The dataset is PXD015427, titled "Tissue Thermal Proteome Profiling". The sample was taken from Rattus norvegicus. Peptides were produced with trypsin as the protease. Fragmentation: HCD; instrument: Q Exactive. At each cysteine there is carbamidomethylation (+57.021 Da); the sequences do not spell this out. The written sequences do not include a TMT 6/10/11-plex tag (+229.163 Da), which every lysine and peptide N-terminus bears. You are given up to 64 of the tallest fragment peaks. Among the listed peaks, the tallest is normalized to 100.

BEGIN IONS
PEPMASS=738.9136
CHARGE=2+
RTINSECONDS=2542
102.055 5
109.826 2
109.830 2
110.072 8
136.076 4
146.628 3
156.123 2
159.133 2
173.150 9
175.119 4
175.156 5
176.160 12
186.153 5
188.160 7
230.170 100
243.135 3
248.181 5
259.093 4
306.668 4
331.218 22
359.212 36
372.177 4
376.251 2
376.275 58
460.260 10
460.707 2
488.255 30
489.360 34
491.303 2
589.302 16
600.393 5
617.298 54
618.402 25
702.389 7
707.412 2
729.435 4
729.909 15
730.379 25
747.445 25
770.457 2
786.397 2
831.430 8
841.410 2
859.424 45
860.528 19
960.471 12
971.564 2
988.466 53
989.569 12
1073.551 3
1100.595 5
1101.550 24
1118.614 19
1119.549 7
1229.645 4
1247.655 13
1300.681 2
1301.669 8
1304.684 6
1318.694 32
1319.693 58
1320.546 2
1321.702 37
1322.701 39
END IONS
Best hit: EEELEELK (confidence 0.99)
Modifications: only the fixed ones; Calculated monoisotopic mass: 1475.8125 Da; Precursor error: +0.1 ppm; Intensity explained: 70%; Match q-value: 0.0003
Peaks accounted for:
  230.170 tag ion
  376.275 y1
  617.298 b3
  988.466 b6
  859.424 b5
  359.212 b1
  489.360 y2
  488.255 b2
  618.402 y3
  747.445 y4
  730.379 b4
  1101.550 b7
  331.218 a1
  860.528 y5
  1118.614 y7
  589.302 a3
  729.909 precursor-H2O²⁺
  989.569 y6
  960.471 a6
  460.260 a2
  831.430 a5
  702.389 a4
  1100.595 y7-H2O
  600.393 y3-H2O
  102.055 E immonium
  259.093 int(EE)
  729.435 y4-H2O
  372.177 int(EEL)
  1073.551 a7
  243.135 int(EL)
  841.410 b5-H2O
  971.564 y6-H2O